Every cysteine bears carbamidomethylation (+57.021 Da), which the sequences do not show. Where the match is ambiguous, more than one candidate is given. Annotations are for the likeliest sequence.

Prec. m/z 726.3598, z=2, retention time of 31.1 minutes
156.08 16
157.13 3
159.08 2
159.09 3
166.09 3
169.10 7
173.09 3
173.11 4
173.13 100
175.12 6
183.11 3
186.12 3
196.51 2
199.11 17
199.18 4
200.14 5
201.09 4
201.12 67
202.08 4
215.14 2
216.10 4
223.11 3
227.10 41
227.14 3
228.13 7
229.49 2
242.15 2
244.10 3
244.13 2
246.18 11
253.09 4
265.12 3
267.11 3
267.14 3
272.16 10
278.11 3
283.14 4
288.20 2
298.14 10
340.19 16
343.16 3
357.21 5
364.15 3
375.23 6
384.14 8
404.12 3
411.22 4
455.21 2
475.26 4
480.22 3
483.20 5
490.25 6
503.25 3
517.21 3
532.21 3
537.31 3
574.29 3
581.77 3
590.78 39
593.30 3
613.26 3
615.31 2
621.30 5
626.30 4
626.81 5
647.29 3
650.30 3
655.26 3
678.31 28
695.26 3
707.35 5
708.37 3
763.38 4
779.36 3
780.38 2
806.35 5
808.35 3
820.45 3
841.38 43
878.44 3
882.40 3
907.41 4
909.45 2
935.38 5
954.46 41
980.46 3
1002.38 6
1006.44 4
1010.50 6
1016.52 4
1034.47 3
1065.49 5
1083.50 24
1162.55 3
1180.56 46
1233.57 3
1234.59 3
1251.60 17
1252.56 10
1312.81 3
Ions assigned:
246.18 → y2
375.23 → y3
490.25 → y4
621.30 → y5
678.31 → y6
841.38 → y7
954.46 → y8
1083.50 → y9
1180.56 → y10
590.78 → y10²⁺
1251.60 → y11
626.30 → y11²⁺
201.12 → b2
272.16 → b3
357.21 → y3-H2O
1065.49 → y9-H2O
1162.55 → y10-H2O
581.77 → y10-H2O²⁺
1233.57 → y11-H2O
183.11 → b2-H2O
173.13 → a2
169.10 → int AP
199.11 → int PE-CO
227.10 → int PE
298.14 → int APE
340.19 → int PEL
411.22 → int IAPE
503.25 → int PELY
626.81 → y11²⁺ iso1
Interpretation: SIAPELYGMDEVK (prob. 0.99)
Mods: none
Chemical formula: C64H102N14O22S
Calculated mass: 1450.7014 Da
Explained intensity: 69%
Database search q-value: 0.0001
Measured neutral mass: 1450.705 Da
Order taken from the database: S1-I2, V12-K13

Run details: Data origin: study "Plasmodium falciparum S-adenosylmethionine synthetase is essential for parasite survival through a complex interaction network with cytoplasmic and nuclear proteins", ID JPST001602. The sample: organism: Plasmodium falciparum; strain: NF54; extract: streptavidin pull-down of biotinylated proteins; method: nanoLC-MS/MS Orbitrap Exploris 480 DDA positive mode. The peptides come from proteins digested with trypsin. The fragmentation method was HCD.